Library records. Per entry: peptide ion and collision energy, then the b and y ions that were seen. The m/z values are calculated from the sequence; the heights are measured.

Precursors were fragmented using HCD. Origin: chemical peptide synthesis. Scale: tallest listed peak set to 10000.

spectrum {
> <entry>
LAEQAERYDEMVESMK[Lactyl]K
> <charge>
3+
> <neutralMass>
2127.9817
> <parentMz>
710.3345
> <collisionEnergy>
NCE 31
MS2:
147.113 [3713] <y1> / 185.128 [10000] <b2> / 314.171 [1919] <b3> / 347.229 [7871] <y2> / 397.210 [728] <y6 2+> / 442.230 [608] <b4>
478.269 [2397] <y3> / 513.267 [1322] <b5> / 527.251 [735] <y8 2+> / 538.754 [844] <b9 2+> / 565.301 [5625] <y4> / 603.275 [1685] <b10 2+>
642.309 [323] <b6> / 666.297 [136] <y10 2+> / 694.344 [8096] <y5> / 718.330 [93] <b12 2+> / 744.347 [624] <y11 2+> / 782.851 [217] <b13 2+>
793.412 [3811] <y6> / 798.410 [860] <b7> / 808.868 [578] <y12 2+> / 826.367 [362] <b14 2+> / 844.387 [4976] <y13 2+> / 891.887 [141] <b15 2+>
908.416 [3972] <y14 2+> / 924.453 [1844] <y7> / 961.474 [358] <b8> / 972.938 [4836] <y15 2+> / 991.945 [446] <b16 2+> / 1008.456 [4624] <y16 2+>
1053.495 [1145] <y8> / 1076.501 [153] <b9> / 1168.522 [861] <y9> / 1205.543 [3477] <b10> / 1331.586 [139] <y10> / 1336.584 [1638] <b11>
}

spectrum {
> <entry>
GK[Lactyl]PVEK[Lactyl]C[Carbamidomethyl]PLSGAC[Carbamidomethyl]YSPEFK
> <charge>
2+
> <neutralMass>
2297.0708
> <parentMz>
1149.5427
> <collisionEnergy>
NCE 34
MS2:
147.113 [3381] <y1> / 258.145 [8306] <b2> / 294.181 [5161] <y2> / 520.277 [10000] <y4> / 607.309 [4858] <y5> / 770.372 [2996] <y6>
}

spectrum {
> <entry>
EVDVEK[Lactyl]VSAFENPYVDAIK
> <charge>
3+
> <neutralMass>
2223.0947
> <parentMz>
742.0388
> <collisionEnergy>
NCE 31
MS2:
147.113 [10000] <y1> / 223.634 [990] <y4 2+> / 229.118 [5479] <b2> / 260.197 [513] <y2> / 331.234 [2229] <y3> / 344.145 [2734] <b3>
386.690 [1561] <b6 2+> / 403.226 [2117] <y7 2+> / 443.214 [4106] <b4> / 545.329 [2896] <y5> / 572.256 [2485] <b5> / 677.338 [2197] <y12 2+>
708.393 [1503] <y6> / 710.336 [1830] <b12 2+> / 772.372 [4214] <b6> / 805.445 [6016] <y7> / 871.441 [3164] <b7> / 891.451 [450] <y15 2+>
919.488 [3730] <y8> / 958.473 [342] <b8> / 1048.531 [3142] <y9> / 1176.578 [223] <b10> / 1195.599 [645] <y10> / 1266.636 [523] <y11>
1353.668 [2430] <y12>
}

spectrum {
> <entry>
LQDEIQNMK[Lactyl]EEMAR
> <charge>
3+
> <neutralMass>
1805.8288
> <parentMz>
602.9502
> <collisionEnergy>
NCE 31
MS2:
175.119 [10000] <y1> / 242.150 [6572] <b2> / 246.156 [3599] <y2> / 357.177 [7651] <b3> / 377.197 [1951] <y3> / 486.219 [2123] <b4>
506.239 [3767] <y4> / 586.784 [620] <b9 2+> / 599.304 [1924] <b5> / 635.282 [9009] <y5> / 651.306 [690] <b10 2+> / 725.837 [307] <y11 2+>
816.866 [1071] <b13 2+> / 835.398 [3782] <y6> / 966.438 [1403] <y7> / 1080.481 [1510] <y8>
}

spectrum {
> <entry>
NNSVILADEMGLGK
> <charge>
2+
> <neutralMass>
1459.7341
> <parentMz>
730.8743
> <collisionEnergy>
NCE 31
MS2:
147.113 [3892] <y1> / 204.134 [2395] <y2> / 229.093 [10000] <b2> / 316.125 [5200] <b3> / 317.218 [1294] <y3> / 374.240 [2920] <y4>
415.194 [1895] <b4> / 505.280 [2302] <y5> / 528.278 [1511] <b5> / 573.315 [604] <y11 2+> / 634.323 [2024] <y6> / 641.362 [768] <b6>
749.350 [2025] <y7> / 820.387 [9023] <y8> / 933.471 [5420] <y9> / 956.468 [192] <b9> / 1046.555 [6675] <y10> / 1145.623 [2419] <y11>
1232.656 [1155] <y12> / 1257.614 [47] <b12> / 1346.698 [157] <y13>
}